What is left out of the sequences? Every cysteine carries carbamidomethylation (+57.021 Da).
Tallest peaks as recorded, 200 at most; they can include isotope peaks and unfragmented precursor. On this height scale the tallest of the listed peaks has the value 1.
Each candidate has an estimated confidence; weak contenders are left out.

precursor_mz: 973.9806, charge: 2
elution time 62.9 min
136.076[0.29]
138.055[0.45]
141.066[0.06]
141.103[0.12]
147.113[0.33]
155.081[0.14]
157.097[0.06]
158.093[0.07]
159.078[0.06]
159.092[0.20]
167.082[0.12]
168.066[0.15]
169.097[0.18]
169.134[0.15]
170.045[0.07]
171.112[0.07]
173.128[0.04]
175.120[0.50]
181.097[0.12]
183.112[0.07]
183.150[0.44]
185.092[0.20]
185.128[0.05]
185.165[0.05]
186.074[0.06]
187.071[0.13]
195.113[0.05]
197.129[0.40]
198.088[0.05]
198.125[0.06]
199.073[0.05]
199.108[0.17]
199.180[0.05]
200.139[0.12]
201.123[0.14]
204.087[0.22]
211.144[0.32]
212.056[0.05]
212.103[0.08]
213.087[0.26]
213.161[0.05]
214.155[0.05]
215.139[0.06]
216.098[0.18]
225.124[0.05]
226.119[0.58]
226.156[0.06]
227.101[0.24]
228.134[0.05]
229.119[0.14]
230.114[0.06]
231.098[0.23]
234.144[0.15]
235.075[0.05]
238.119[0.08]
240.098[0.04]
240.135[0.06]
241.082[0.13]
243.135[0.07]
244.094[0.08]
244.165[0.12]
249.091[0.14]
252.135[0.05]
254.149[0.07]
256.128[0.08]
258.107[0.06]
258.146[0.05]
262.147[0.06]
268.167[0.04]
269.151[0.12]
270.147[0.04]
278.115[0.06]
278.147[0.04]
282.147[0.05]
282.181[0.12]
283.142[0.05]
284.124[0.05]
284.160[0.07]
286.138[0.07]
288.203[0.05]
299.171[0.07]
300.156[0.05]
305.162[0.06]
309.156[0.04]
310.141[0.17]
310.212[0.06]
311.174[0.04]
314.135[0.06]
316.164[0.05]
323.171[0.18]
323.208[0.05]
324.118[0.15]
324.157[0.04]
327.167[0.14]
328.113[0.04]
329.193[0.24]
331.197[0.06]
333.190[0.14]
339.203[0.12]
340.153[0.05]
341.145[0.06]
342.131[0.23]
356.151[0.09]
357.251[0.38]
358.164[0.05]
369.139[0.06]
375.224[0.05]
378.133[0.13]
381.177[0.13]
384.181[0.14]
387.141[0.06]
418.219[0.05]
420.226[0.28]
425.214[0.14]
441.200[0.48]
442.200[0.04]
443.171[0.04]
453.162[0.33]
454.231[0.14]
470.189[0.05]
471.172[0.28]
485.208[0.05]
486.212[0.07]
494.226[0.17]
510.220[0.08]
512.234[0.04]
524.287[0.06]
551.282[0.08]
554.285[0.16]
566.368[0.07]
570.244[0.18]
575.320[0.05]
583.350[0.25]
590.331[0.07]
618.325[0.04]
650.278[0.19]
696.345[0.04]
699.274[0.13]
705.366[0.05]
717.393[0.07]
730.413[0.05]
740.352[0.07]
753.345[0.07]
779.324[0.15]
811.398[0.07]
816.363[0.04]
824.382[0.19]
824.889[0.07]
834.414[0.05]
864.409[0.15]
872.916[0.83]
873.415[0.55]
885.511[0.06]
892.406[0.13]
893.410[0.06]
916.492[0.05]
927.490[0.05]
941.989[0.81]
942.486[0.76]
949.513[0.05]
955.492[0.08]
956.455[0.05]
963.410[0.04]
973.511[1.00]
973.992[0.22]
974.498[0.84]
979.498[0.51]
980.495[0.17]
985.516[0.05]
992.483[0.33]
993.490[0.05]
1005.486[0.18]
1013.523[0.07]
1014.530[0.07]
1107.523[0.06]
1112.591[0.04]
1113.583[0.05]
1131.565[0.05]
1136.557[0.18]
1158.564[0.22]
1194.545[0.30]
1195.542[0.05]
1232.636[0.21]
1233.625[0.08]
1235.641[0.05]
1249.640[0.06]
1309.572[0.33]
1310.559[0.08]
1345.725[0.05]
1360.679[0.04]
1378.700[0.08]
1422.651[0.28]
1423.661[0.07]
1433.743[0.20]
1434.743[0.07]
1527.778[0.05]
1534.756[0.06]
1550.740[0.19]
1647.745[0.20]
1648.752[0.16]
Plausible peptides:
* TTPPQLDSDGTYFVYSR 0.90
Modifications: none
Share of listed intensity explained: 21%
Cleavages seen: 13 of 16
Observed mass: 1945.947 Da
Peak annotations:
* 872.916 = y15(2+)
* 873.415 = y15(2+)+i
* 175.120 = y1
* 1309.572 = y11
* 992.483 = y8
* 1194.545 = y10
* 136.076 = immonium Y
* 1422.651 = y12
* 1647.745 = y14
* 185.092 = b2-H2O
* 824.382 = y14(2+)
* 1550.740 = y13
* 323.171 = internal PPQ
* 1648.752 = y14+i
* 864.409 = y15-NH3(2+)
* 454.231 = internal PQLD
* 425.214 = y3
* 339.203 = internal PQL
* 551.282 = internal PPQLD
* 1423.661 = y12+i
* 158.093 = y1-NH3
* 824.889 = y14(2+)+i
* 262.147 = y2
* 1107.523 = y9
* 524.287 = y4
* 834.414 = y6
* 1195.542 = y10+i
* 282.147 = b3-H2O
* 300.156 = b3
* 993.490 = y8+i

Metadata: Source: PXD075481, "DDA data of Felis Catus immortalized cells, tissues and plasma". The sample analysed here came from Felis catus. Sample details: material: brain tissue; health: healthy. The protease here was trypsin. Recorded with HCD fragmentation (instrument: Q Exactive HF).